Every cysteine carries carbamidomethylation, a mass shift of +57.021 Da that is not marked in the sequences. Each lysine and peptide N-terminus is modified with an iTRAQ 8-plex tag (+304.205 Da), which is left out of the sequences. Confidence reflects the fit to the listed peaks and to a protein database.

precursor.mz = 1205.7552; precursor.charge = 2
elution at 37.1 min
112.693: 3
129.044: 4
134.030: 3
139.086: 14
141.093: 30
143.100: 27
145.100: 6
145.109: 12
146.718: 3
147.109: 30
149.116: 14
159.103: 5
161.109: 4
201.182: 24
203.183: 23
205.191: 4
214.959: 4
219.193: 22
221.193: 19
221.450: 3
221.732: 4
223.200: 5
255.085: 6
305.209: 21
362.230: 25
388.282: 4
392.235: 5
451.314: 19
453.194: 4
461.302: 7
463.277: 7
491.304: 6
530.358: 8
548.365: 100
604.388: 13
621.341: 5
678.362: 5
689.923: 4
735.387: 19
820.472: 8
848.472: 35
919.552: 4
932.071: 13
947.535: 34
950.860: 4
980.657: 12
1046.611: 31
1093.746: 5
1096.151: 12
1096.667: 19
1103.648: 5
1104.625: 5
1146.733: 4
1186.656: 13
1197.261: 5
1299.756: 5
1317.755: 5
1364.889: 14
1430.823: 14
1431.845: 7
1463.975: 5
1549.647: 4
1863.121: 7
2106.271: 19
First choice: GTTGGGLVVGTIIKPK, probability 0.99
PTMs: only the fixed ones
Calculated monoisotopic mass: 2409.5087 Da
Bond coverage: 12 of 15
From protein: ribulose-bisphosphate carboxylase (rbcL, U3NHZ5)
Protein positions: 197-212
Order taken from the database: T3-G4, G10-I12
Identified fragments: {"y1": 451.314, "y2": 548.365, "y3": 980.657, "y4": 1093.746, "y7": 1364.889, "y8": 1463.975, "b1": 362.230, "b2": 463.277, "b4": 621.341, "b5": 678.362, "b6": 735.387, "b7": 848.472, "b8": 947.535, "b9": 1046.611, "b12": 1317.755, "b13": 1430.823, "b14": 1863.121, "b14²⁺": 932.071, "y2-H2O": 530.358, "b11-H2O": 1186.656, "b12-H2O": 1299.756, "a7": 820.472, "whole tag": 305.209}

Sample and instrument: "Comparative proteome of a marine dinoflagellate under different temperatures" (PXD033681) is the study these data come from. organism=Prorocentrum donghaiense. Sample conditions: material: cells; medium: K medium in filtered seawater (30 psu); itraq mix: 19, 22, 25 and 28 °C, two biological replicates each. Protease for the digest: trypsin. MS/MS on Q Exactive, fragmentation by HCD.